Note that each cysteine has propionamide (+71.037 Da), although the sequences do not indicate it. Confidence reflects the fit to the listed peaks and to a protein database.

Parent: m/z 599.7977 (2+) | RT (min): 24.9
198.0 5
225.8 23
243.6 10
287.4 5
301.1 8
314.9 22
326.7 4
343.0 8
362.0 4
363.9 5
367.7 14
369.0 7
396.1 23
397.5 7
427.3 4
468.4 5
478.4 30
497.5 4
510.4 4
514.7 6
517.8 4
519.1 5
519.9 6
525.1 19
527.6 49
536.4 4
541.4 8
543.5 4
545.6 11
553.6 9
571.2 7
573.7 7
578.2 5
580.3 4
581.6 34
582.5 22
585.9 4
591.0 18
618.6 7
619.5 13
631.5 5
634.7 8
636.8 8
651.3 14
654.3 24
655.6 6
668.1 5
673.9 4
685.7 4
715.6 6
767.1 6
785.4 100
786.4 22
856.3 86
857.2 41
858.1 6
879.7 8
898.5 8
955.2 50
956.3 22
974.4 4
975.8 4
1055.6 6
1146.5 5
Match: GSVVAMESHGPK, probability 99%
Elemental formula: C50H83N15O17S; Theoretical neutral mass: 1197.5812 Da; Explained intensity: 57%; Backbone bonds with an ion: 7 of 11; Taxon: Desulfovibrio falkowii
Peak assignments: y3+ = 301.1; b4+ = 343.0; b5-H2O+ = 396.1; y9++ or b10++ = 478.4; y5+ = 525.1; y10++ = 527.6; p-H2O++ = 591.0; y6+ = 654.3; y7+ = 785.4; y7+ M+1 = 786.4; y8+ = 856.3; y8+ M+1 = 857.2; b9+ = 898.5; y9+ = 955.2; y9+ M+1 = 956.3

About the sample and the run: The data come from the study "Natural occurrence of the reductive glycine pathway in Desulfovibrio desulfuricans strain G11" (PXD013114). Species sampled: Desulfovibrio falkowii. Tests whether Desulfovibrio desulfuricans strain G11 fixes CO2 through the reductive glycine pathway. Label-free proteomes of cells grown autotrophically (H2/CO2/sulphate) were compared with cells grown heterotrophically with added acetate (acetate/H2/CO2/sulphate), in biological replicates; only two heterotrophic runs are in this set. Sample details: strain: G11 (DSM 7057); material: cells; medium: heterotrophic (acetate/H2/CO2/sulphate); time: late exponential phase. The proteins underwent trypsin digestion. Acquired on LTQ Orbitrap with CID. Fragment masses are of low resolution, good to about 0.5 m/z.